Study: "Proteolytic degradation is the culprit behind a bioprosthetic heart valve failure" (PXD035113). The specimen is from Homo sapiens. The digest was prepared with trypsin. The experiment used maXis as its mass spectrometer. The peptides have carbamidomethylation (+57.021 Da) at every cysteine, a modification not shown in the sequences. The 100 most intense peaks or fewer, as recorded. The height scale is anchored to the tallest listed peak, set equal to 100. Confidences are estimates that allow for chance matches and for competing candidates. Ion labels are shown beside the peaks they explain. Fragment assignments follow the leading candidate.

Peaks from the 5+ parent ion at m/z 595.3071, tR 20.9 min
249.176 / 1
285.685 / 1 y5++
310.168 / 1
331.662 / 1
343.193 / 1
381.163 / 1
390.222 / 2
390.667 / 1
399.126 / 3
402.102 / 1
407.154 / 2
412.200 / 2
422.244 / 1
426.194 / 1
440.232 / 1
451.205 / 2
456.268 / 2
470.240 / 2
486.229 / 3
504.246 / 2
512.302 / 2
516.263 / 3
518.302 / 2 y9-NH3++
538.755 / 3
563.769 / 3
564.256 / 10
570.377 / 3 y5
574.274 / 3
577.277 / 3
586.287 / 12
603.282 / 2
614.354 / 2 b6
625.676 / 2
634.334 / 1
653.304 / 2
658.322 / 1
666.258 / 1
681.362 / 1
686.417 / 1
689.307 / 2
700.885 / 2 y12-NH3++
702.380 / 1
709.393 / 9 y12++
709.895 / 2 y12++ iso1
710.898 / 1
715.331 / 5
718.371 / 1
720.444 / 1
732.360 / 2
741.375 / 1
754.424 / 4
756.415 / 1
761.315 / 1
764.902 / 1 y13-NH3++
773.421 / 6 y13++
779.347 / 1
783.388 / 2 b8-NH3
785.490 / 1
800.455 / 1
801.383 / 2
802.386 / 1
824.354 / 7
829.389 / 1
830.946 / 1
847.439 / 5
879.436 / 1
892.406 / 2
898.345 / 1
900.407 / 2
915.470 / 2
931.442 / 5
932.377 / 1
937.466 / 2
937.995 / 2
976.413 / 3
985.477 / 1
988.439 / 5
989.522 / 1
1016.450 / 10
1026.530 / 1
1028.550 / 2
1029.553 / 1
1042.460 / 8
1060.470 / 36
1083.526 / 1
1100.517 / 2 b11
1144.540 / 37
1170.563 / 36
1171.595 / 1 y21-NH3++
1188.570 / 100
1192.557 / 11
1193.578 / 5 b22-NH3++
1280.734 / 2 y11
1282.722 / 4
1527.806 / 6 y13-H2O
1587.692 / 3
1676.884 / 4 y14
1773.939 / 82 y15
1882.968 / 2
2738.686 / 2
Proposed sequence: SLLSNVEGDNAVPMQHNNRPTQPLKGR (confidence 90%)
Molecular formula: C124H206N42O41S | Monoisotopic mass: 2971.5046 Da | Explained intensity: 24% | Bonds covered: 8 of 26 | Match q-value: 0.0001 | Source protein: Carbonic anhydrase 1 (CA1, P00915) | Organism: Homo sapiens | Order taken from the database: S1-V6, E7-A11, N17-Q22, P23-R27